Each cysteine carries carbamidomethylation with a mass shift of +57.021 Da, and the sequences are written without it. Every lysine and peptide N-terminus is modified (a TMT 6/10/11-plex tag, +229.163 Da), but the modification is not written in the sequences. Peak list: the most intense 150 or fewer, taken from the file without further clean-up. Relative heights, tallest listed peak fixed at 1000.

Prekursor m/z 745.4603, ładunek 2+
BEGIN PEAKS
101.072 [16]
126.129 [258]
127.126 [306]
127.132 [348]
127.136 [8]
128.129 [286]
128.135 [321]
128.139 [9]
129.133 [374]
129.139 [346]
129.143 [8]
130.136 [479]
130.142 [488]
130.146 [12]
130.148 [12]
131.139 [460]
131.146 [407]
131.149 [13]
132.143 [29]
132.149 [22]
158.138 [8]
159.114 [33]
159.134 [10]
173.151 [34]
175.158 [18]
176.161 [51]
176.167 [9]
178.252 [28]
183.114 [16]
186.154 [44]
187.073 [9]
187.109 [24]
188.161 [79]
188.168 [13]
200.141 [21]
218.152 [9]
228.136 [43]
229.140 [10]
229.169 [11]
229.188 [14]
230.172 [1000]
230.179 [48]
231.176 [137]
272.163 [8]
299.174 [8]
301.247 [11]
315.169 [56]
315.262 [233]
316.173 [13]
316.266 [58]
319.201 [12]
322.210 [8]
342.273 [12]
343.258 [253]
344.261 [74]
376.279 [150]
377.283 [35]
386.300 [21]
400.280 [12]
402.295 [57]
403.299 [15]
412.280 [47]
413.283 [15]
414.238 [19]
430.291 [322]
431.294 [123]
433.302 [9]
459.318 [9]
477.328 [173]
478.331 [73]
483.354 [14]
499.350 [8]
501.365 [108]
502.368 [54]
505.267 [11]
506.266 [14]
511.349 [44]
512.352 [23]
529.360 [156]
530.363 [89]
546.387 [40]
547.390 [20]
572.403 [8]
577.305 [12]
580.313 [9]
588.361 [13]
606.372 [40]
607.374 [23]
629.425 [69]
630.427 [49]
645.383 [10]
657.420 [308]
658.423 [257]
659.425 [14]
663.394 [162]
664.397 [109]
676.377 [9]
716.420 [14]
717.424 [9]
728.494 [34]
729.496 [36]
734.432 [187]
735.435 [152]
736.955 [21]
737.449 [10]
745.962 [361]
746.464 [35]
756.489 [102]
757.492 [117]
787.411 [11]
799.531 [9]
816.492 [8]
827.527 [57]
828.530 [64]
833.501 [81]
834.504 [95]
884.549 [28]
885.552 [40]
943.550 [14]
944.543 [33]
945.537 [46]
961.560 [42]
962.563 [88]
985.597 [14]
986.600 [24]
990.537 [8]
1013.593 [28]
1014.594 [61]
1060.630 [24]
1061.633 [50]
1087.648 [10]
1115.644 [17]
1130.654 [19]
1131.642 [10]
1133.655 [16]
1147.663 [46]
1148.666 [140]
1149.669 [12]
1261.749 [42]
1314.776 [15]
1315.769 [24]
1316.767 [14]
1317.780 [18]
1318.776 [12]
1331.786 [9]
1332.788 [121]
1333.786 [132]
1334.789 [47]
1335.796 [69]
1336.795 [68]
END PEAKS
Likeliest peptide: ISVQVAGETK
Posterior probability: 0.99
PTMs: only the fixed ones | Formula: C60[13C]8H118N14[15N]2O20 | Matched intensity: 79% | Protein match: Large ribosomal subunit protein bL25 (rplY, B8FW28) | Taxon: Desulfitobacterium hafniense
Fragment matches:
imm. Q	101.07
reporter ion	126.13
reporter ion	127.13
reporter ion	127.13
reporter ion	127.14
reporter ion	128.13
reporter ion	128.14
reporter ion	128.14
reporter ion	129.13
reporter ion	129.14
reporter ion	129.14
reporter ion	130.14
reporter ion	130.14
reporter ion	130.15
reporter ion	130.15
reporter ion	131.14
reporter ion	131.15
reporter ion	131.15
reporter ion+i	132.14
reporter ion+i	132.15
int. SV-CO	159.11
int. GE	187.07
int. SV	187.11
int. VQ-CO	200.14
int. VQ	228.14
int. VQ+i	229.14
cleaved tag	230.17
cleaved tag+i	231.18
int. QVA	299.17
int. SVQ	315.17
a_1	315.26
int. SVQ+i	316.17
a_1+i	316.27
b_1	343.26
b_1+i	344.26
y_1	376.28
y_1+i	377.28
a_2	402.30
a_2+i	403.30
b_2-H2O	412.28
b_2-H2O+i	413.28
int. SVQV	414.24
b_2	430.29
b_2+i	431.29
y_2-H2O	459.32
y_2	477.33
y_2+i	478.33
a_3	501.37
a_3+i	502.37
b_3-H2O	511.35
b_3-H2O+i	512.35
b_3	529.36
b_3+i	530.36
y_3-H2O	588.36
y_3	606.37
y_3+i	607.37
a_4	629.43
a_4+i	630.43
y_4-H2O	645.38
b_4	657.42
b_4+i	658.42
b_4+2i	659.43
y_4	663.39
y_4+i	664.40
y_5-H2O	716.42
y_5-H2O+i	717.42
a_5	728.49
y_5	734.43
y_5+i	735.44
b_5	756.49
a_6	799.53
b_6	827.53
y_6	833.50
b_7	884.55
y_7-H2O	943.55
y_7-NH3	944.54
y_7	961.56
a_8	985.60
b_8	1013.59
y_8	1060.63
y_9	1147.66

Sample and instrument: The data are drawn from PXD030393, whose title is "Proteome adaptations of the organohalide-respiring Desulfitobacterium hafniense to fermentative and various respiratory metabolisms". Source species: Desulfitobacterium hafniense DCB-2. Experimental condition: strain: DCB-2; material: cells; extract: OFF-Gel peptide fraction; fraction: 07. Digestion: trypsin. Which instrument and fragmentation? Orbitrap Fusion Lumos and HCD.